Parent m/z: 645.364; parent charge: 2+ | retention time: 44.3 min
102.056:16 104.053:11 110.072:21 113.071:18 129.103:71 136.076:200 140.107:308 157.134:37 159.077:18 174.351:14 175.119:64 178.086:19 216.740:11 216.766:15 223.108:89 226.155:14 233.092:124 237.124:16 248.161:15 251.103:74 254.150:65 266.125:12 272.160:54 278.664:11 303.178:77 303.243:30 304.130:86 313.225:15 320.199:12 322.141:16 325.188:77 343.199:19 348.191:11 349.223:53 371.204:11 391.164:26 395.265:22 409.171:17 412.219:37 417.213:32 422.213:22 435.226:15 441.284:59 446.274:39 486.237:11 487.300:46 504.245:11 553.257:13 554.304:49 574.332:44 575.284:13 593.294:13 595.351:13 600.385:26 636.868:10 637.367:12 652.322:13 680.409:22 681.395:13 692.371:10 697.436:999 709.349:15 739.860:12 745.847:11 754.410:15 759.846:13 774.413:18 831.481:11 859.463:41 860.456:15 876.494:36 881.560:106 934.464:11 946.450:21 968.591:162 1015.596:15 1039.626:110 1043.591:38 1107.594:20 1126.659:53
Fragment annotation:
697.436 → y6
136.076 → imm. Y
968.591 → y8
233.092 → b2-H2O
1039.626 → y9
881.560 → y7
223.108 → a2
304.130 → b3-H2O
303.178 → y3
325.188 → int ASK[Propionyl]-H2O
251.103 → b2
254.150 → int SK[Propionyl]-H2O
175.119 → y1
441.284 → y7++
272.160 → int SK[Propionyl]
1126.659 → y10
349.223 → y6++
487.300 → y4
391.164 → b4-H2O
600.385 → y5
680.409 → y6-NH3
395.265 → int K[Propionyl]PL
343.199 → int ASK[Propionyl]
159.077 → int SA
409.171 → b4
322.141 → b3
593.294 → b5
575.284 → b5-H2O
ID: YSASK[Propionyl]PLK[Propionyl]GAR
Estimated probability: 0.90
Alternative assignments: none found
Elemental formula: C58H96N16O17
Calculated mass: 1288.7139 Da
Bond coverage: 9 of 10
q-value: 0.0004
Protein match: Adenosylhomocysteinase (AHCY, P23526)
Neutral mass: 1288.713 Da
Stretches of unproven order: G9-A10

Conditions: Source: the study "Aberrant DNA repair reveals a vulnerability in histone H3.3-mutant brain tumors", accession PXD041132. Biological source: Homo sapiens. The sample: strain: U2OS; material: cells (histone gel bands from total extract). The proteins were cleaved with trypsin. Setup: Q Exactive HF, HCD.